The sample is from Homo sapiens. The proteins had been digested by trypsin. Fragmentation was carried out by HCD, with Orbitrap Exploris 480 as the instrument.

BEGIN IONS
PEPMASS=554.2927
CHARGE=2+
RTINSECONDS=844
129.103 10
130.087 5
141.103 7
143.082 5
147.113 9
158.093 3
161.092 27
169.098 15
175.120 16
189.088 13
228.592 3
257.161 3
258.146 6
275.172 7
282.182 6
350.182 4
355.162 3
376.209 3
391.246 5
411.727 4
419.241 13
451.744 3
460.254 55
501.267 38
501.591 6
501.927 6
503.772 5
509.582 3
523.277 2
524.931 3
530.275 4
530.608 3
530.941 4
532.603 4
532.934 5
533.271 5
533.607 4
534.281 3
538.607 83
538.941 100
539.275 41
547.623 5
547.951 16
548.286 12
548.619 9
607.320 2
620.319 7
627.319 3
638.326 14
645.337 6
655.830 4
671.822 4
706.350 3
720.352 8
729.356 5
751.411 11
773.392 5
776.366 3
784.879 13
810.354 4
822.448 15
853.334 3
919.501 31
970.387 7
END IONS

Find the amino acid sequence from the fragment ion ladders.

The precursor has m/z 554.2927 and charge 2+, which gives a neutral mass of 1106.571 Da.

y-ion series, C-terminus onward, starting at 19.018 (water plus a proton):
y1 147.113: +128.095 = K
y2 275.172: +128.059 = Q
y4 501.267: +226.095 = possibly E + P
y5 638.326: +137.059 = H
y6 751.411: +113.085 = L/I
y7 822.448: +71.037 = A
y8 919.501: +97.053 = P
Intact peptide (MH+) less the final y ion: 188.08 = possibly G + M, or S + T

b fragments, read from the N-terminus, starting with one proton (1.007):
b2 189.088: +188.081 = possibly G + M, or S + T
b 607.320: +418.232 = residues left unassigned

That gives [188.081]PALH[226.095]QK; these steps do not settle the rest. L stands for leucine or isoleucine, which have the same mass.

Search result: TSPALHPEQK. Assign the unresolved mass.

188.081 Da is TS, whose residues add up to 188.080.
226.095 Da is PE, whose residues add up to 226.095.
Its calculated mass is 1106.572 Da, and the precursor gives 1106.571.

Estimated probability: 99%
Ion assignments: y8++ = 460.254; y4+ = 501.267; y8+ = 919.501; a2+ = 161.092; y7+ = 822.448; y5+ = 638.326; b2+ = 189.088; internal PALH = 419.241; y6+ = 751.411; y1-H2O+ = 129.103; y1+ = 147.113; y2+ = 275.172; y5-H2O+ = 620.319; internal PALHPE = 645.337; internal PAL = 282.182; a3+ = 258.146; y9++ = 503.772; y1-NH3+ = 130.087; y7++ = 411.727; internal PEQ = 355.162; y2-H2O+ = 257.161; y6++ = 376.209; y8-NH3++ = 451.744; b6+ = 607.320